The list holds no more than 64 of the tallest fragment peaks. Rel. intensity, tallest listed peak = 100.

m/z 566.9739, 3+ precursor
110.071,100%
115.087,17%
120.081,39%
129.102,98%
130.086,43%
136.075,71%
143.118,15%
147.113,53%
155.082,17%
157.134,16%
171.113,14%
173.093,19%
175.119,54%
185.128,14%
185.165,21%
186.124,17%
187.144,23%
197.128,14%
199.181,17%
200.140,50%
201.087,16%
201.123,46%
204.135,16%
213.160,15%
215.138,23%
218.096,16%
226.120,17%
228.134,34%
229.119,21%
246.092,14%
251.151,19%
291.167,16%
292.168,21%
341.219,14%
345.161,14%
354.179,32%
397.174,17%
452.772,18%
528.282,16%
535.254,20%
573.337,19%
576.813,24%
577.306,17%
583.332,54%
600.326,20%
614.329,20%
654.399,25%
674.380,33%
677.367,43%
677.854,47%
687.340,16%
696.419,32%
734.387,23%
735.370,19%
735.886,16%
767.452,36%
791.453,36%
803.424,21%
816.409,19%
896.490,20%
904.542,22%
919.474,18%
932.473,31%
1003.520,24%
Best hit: QRVQALAEETAQNLK (confidence 99%)
Monoisotopic mass: 1697.9060 Da
Cleavages seen: 7 of 14
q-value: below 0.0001
Protein's organism: Mus musculus
Fragment assignments:
m/z 129.102: y1-H2O
m/z 583.332: b5
m/z 147.113: y1
m/z 130.086: y1-NH3
m/z 767.452: b7
m/z 674.380: y6
m/z 696.419: b6
m/z 932.473: y8
m/z 1003.520: y9
m/z 292.168: b5^2
m/z 803.424: y7
m/z 896.490: b8
m/z 573.337: y5

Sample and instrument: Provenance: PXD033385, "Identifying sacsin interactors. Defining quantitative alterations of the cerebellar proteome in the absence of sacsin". Organisms in this study: Homo sapiens and Mus musculus. The sample: strain: C57BL/6; material: cerebellum; genotype: wild type; extract: whole tissue lysate (8 M urea); method: Orbitrap Exploris 480. Digestion was done with trypsin. The data were collected using HCD fragmentation.